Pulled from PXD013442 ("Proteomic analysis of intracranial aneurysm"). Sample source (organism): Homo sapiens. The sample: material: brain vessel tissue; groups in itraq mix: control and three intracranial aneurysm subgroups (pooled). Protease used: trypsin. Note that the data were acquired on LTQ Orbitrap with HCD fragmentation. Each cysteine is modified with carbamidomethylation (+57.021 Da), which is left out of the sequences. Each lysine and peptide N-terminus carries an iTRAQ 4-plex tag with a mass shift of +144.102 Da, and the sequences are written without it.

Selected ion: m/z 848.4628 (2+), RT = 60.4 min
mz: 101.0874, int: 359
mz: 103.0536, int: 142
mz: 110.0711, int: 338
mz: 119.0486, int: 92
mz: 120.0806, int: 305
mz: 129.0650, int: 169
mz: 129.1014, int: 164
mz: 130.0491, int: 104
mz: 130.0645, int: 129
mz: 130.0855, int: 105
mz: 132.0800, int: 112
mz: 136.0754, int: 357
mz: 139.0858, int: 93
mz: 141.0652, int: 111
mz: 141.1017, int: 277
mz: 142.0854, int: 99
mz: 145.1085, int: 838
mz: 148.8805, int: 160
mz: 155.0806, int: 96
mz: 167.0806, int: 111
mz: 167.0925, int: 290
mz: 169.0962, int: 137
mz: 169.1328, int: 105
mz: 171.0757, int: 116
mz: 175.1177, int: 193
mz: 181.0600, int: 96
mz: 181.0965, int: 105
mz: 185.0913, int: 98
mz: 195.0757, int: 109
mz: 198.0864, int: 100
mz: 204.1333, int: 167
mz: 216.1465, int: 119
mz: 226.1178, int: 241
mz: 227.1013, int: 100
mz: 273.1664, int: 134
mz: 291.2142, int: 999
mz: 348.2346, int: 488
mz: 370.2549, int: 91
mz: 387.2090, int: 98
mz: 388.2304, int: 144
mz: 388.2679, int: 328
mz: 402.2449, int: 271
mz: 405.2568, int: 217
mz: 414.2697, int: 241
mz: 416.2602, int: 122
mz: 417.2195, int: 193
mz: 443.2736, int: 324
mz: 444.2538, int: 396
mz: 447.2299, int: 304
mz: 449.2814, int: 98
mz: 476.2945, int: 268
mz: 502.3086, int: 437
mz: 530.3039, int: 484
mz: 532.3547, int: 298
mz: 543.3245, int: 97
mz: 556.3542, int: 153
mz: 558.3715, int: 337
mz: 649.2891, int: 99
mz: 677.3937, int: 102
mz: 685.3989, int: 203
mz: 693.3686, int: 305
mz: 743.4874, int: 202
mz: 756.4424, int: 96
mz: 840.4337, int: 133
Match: LGEVNTYAGDLQK (90%)
Elemental formula: C69[13C]6H122N18[15N]2O24; Calculated monoisotopic mass: 1694.9083 Da; Intensity explained: 26%; Bond coverage: 5 of 12; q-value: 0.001; Protein match: Apolipoprotein A-IV (APOA4, P06727); Taxon: Homo sapiens; Residues whose order the peaks leave open: L1-E3, N5-Y7, A8-D10, L11-Q12
Fragment ions:
ion	m/z
imm(Y)	136.0754
whole tag	145.1085
y1	291.2142
y6++	388.2304
y2-NH3	402.2449
a3	416.2602
b3	444.2538
y3	532.3547
b4	543.3245